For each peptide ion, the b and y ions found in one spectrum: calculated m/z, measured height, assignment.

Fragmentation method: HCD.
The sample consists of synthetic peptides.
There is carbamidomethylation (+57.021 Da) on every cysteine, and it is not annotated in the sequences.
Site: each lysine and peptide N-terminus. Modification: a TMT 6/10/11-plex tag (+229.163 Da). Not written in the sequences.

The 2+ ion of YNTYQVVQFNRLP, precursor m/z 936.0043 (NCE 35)
116.071	11	y1+
229.155	6	y2+
385.256	12	y3+
393.234	66	b1+
499.299	14	y4+
507.276	46	b2+
608.324	47	b3+
646.367	19	y5+
771.387	48	b4+
774.426	27	y6+
821.931	100	b11++
873.494	33	y7+
878.473	26	b12++
899.446	97	b5+
972.562	24	y8+
998.514	74	b6+
1097.583	52	b7+
1100.621	26	y9+
1225.641	24	b8+
1263.684	27	y10+
1364.732	17	y11+
1372.710	5	b9+
1478.775	37	y12+
1486.753	6	b10+
1642.854	9	b11+

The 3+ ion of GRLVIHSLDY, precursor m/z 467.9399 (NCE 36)
182.081	24	y1+
222.150	6	b2++
278.692	3	b3++
297.108	11	y2+
328.226	14	b4++
384.768	58	b5++
443.293	3	b2+
453.298	100	b6++
496.814	54	b7++
553.356	7	b8++
556.377	1	b3+
610.869	22	b9++
655.445	10	b4+
768.529	16	b5+
992.620	1	b7+

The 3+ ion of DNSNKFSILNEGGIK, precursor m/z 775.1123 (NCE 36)
345.197	23	b1+
376.276	77	y1+
459.240	8	b2+
489.360	15	y2+
509.290	23	b5++
546.381	23	y3+
582.824	31	b6++
603.403	69	y4+
626.340	100	b7++
682.882	77	b8++
732.445	38	y5+
739.424	54	b9++
796.446	46	b10++
846.488	69	y6+
860.967	31	b11++
889.478	15	b12++
917.989	31	b13++
933.048	8	y13++
959.572	46	y7+
974.531	15	b14++
990.070	23	y14++
1017.573	8	b5+
1072.656	8	y8+
1159.688	23	y9+

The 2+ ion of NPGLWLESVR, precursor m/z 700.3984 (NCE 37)
175.119	49	y1+
274.187	5	y2+
344.213	100	b1+
361.219	35	y3+
441.266	4	b2+
490.262	7	y4+
498.287	16	b3+
528.795	2	y9++
603.346	10	y5+
611.371	48	b4+
789.425	15	y6+
797.451	38	b5+
902.509	8	y7+
910.535	15	b6+
959.531	12	y8+
1039.577	21	b7+
1056.584	99	y9+
1126.609	7	b8+

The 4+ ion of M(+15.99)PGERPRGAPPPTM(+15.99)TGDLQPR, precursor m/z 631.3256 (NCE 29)
175.119	4	y1+
272.172	18	y2+
400.230	7	y3+
432.234	11	b10+++
464.585	43	b11+++
496.936	18	b12+++
513.314	54	y4+
530.619	29	b13+++
531.280	7	b3+
579.631	18	b14+++
599.322	100	b9++
613.313	14	b15+++
628.341	25	y5+
632.320	7	b16+++
663.330	7	y12++
670.663	29	b17+++
685.363	43	y6+
708.357	7	b18+++
716.032	4	y20+++
751.044	7	b19+++
786.410	54	y7+
795.425	7	b13++
933.446	18	y8+
1034.494	11	y9+
1131.546	11	y10+

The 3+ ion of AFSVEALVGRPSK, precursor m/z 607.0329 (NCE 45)
301.207	43	b1+
358.734	6	y4++
376.276	31	y1+
387.245	7	y5++
436.779	4	y6++
448.276	25	b2+
463.308	4	y2+
493.321	2	y7++
528.840	13	y8++
535.308	60	b3+
560.361	12	y3+
593.361	5	y9++
634.376	49	b4+
642.896	2	y10++
686.411	5	y11++
716.462	16	y4+
759.946	5	y12++
763.419	100	b5+
773.483	36	y5+
834.456	69	b6+
872.552	25	y6+
947.540	19	b7+
985.636	10	y7+
1046.608	3	b8+
1056.673	18	y8+
1185.715	16	y9+
1284.784	5	y10+
1371.816	6	y11+